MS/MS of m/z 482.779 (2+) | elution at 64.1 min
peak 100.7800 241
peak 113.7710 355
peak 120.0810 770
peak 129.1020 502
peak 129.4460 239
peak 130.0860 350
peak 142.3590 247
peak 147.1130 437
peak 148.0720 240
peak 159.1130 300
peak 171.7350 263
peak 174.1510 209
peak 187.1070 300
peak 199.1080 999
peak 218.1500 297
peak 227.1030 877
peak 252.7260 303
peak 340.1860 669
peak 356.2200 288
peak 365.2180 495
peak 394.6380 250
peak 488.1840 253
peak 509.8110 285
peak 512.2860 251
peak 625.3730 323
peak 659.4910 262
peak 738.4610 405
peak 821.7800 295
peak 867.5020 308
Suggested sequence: PELLFFAK
ID confidence: 99%
Elemental formula: C49H73N9O11
Theoretical neutral mass: 963.5430 Da
Intensity explained: 63%
Bond coverage: 7 of 7
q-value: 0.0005
Protein match: Albumin (ALB, P02768)
Organism: Homo sapiens
Precursor neutral mass: 963.543 Da
Peptide ends: one end was not made by the enzyme
Explained peaks:
Imm-F 120.0810
y1-H2O 129.1020
y1-NH3 130.0860
y1 147.1130
a2 199.1080
y2 218.1500
b2 227.1030
b3 340.1860
int. ELL 356.2200
y3 365.2180
y4 512.2860
y5 625.3730
y6 738.4610
y7 867.5020

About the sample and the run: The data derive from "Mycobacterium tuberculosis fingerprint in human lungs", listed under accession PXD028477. Species listed for the study: Homo sapiens and Mycobacterium tuberculosis H37Rv. Proof-of-concept study testing whether pulmonary tuberculosis can be diagnosed from exhaled breath condensate (EBC) by detecting Mycobacterium tuberculosis lipids, lipoarabinomannan and proteins. Label-free proteomics compared individual EBCs from smear-positive adult TB patients and culture- or smear-positive children with healthy adults, healthy children and adults with bacterial pneumonia, and followed some children during anti-TB treatment. Recorded for this sample: material: exhaled breath condensate; extract: total protein, trypsin digest. Proteolysis: trypsin. The spectra were recorded on Q Exactive HF-X.